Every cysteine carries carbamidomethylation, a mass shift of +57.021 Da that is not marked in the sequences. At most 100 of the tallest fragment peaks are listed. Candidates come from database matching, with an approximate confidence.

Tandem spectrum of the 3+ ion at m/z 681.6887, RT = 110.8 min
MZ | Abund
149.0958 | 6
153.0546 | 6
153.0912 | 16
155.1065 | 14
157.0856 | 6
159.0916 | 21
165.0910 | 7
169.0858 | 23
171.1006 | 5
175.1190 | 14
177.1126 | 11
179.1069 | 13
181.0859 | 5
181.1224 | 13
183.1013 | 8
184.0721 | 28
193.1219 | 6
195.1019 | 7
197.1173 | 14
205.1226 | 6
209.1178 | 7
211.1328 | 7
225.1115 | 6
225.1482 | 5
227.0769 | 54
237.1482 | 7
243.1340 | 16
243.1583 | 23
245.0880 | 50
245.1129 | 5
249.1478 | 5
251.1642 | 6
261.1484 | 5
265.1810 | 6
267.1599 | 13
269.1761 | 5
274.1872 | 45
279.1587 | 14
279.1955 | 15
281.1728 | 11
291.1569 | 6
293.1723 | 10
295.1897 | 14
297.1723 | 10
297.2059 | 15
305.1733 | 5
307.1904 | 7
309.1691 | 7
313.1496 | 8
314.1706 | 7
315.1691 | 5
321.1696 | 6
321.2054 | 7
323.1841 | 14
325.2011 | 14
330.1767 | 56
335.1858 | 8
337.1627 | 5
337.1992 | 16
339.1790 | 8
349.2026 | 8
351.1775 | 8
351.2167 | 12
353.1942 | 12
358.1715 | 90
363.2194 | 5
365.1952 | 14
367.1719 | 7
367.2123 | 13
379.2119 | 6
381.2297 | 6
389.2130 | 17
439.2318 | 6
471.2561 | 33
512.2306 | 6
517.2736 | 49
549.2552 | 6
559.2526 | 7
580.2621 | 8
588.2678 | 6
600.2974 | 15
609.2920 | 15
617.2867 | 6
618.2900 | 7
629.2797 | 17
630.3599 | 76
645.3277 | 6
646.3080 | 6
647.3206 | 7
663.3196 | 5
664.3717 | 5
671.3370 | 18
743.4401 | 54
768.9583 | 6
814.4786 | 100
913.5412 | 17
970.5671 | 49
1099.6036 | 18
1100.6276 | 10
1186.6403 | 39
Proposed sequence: (carb)-SNILEAWSEGVALLQDVR, probability 0.99
Mods: carbamylation on the N-terminus; Elemental formula: C89H143N25O30; Mass error: +0.5 ppm; Matched intensity: 54%
Ions assigned:
175.1190  y1
274.1872  y2
389.2130  y3
517.2736  y4
630.3599  y5
743.4401  y6
814.4786  y7
913.5412  y8
970.5671  y9
1099.6036  y10
1186.6403  y11
245.0880  b2
358.1715  b3
471.2561  b4
600.2974  b5
671.3370  b6
363.2194  y6-H2O^2
227.0769  b2-H2O
330.1767  a3
243.1340  internal-LE
314.1706  internal-LEA
159.0916  Imm-W

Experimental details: Origin (species): Homo sapiens. Recorded for this sample: strain: U2OS; treatment: hydroxyurea; time: 2 h; extract: His10-SUMO-2 conjugate purification (denaturing). Digested with trypsin. Method used for fragmentation: HCD.